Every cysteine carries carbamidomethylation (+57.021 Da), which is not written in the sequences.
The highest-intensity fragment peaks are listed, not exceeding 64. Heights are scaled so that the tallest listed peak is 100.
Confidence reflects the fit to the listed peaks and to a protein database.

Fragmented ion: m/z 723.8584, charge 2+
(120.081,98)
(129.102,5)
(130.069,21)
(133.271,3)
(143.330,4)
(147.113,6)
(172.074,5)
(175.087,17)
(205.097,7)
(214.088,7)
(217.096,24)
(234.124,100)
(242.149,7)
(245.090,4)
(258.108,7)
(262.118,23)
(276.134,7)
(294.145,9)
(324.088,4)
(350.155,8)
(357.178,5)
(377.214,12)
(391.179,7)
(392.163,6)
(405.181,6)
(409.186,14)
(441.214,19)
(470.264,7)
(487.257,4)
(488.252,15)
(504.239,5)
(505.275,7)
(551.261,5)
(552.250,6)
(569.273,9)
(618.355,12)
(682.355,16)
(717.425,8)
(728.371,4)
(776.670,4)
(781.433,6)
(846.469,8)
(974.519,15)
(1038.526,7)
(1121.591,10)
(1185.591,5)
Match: NFFGAEVLQFM[Oxidation]K
ID confidence: medium, 80%
Could also be: NFFGAEVLQYMK - very low, 15%
Different peptides fit this precursor.
Assignments under the best match:
147.113,y1
294.145,y2
441.214,y3
569.273,y4
682.355,y5
781.433,y6
1038.526,y9
1185.591,y10
262.118,b2
409.186,b3
129.102,y1-18
377.214,y3-64
505.275,y4-64
551.261,y4-18
552.250,y4-17
618.355,y5-64
717.425,y6-64
846.469,y7-64
1121.591,y10-64
245.090,b2-17
391.179,b3-18
392.163,b3-17
234.124,a2
205.097,int FG
242.149,int LQ
258.108,int GAE
276.134,int QF
357.178,int GAEV
120.081,imm F

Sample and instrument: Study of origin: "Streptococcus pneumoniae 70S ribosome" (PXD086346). Sample: Streptococcus pneumoniae TIGR4. Recorded for this sample: strain: TIGR4; material: purified 70S ribosome; extract: in-gel trypsin digest, three gel slices. enzyme=trypsin. MS/MS acquired on Q Exactive HF.